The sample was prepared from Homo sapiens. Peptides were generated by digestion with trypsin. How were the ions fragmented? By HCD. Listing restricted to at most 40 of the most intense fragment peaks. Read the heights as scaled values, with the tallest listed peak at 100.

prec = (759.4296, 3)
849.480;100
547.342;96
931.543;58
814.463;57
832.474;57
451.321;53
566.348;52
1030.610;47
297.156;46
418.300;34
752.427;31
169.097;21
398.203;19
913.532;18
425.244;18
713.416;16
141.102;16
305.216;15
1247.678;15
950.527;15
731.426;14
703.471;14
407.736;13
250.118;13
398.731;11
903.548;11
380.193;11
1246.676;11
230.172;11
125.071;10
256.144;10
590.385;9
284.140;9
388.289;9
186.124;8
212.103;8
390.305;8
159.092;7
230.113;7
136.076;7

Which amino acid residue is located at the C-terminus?
Lysine, symbol K.

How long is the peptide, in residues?
A total of 15 residues.

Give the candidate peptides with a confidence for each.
{"(tmtpro)-IEPSTVVPAQTPWDK(tmtpro)": "99%"}

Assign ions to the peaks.
y1 +K(tmtpro) 451.321 | y2 +D 566.348 | y3 +W 752.427 | y4 +P 849.480 | y4^2+ 425.244 | y5 +T 950.527 | y8 +PAQ 1246.676 | b1 +(tmtpro)-I 418.300 | b2 +E 547.342 | b4 +PS 731.426 | b5 +T 832.474 | b6 +V 931.543 | b7 +V 1030.610 | b4-H2O 713.416 | b5-H2O 814.463 | b6-H2O 913.532 | a1 390.305 | a6 903.548 | internal PA-CO 141.102 | internal PA 169.097 | internal QT-H2O 212.103 | internal QT 230.113 | internal PW-CO 256.144 | internal PW 284.140 | internal PAQ 297.156 | internal PAQT 398.203 | imm. W 159.092 | intact tag 305.216 | y8 13C 1247.678